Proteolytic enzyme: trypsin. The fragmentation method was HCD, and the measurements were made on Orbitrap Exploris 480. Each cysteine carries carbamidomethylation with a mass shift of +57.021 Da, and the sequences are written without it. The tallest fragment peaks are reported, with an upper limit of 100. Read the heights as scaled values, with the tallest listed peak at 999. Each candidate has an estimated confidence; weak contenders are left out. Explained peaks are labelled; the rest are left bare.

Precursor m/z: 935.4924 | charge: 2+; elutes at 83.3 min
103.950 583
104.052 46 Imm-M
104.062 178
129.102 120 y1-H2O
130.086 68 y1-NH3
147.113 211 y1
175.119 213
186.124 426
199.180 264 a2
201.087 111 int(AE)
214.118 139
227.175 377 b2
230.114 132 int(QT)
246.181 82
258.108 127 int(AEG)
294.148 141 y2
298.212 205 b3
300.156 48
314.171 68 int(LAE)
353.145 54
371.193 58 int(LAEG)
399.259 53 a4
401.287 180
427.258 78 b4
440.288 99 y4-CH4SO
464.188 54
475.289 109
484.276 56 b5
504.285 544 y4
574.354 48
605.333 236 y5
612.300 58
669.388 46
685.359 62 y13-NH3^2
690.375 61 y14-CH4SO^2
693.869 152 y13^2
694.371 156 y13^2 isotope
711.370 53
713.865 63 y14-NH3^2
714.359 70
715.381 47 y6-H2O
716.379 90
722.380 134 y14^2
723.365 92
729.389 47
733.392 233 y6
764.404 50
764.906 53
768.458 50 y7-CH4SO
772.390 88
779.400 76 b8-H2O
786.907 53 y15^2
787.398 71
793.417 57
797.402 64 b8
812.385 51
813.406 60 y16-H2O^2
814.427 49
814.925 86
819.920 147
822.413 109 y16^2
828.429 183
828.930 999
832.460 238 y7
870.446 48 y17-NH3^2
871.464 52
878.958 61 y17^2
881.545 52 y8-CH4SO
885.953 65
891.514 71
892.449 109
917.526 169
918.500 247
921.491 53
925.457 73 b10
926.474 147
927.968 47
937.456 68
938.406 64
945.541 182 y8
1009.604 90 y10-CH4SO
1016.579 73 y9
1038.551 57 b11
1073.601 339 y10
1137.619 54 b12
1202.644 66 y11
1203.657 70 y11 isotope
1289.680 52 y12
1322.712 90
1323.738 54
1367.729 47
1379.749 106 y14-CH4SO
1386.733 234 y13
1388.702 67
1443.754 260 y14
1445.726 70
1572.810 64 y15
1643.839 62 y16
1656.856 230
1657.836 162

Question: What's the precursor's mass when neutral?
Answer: 1868.970 Da, found by subtracting 1.00728 from the m/z and multiplying the difference by 2.

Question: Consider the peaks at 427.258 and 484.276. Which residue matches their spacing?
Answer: Gap of 57.018 observed, consistent with residue mass 57.021 for glycine (G).

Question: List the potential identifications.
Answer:
  LLAEGPSEGALVQTPIM[+15.9949]K 0.90

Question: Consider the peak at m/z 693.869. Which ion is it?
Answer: Ion: y13^2. m/z: 693.869. Corresponds to the last 13 residues (PSEGALVQTPIMK), charge 2+.

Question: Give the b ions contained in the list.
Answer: b2, b3, b4, b5, b8, b10, b11 and b12.

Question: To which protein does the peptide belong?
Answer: ATPase (DW712_22665, A0A139LR94, Bacteroides intestinalis), residues 127 to 144; it is shared, with other genes numbering 1.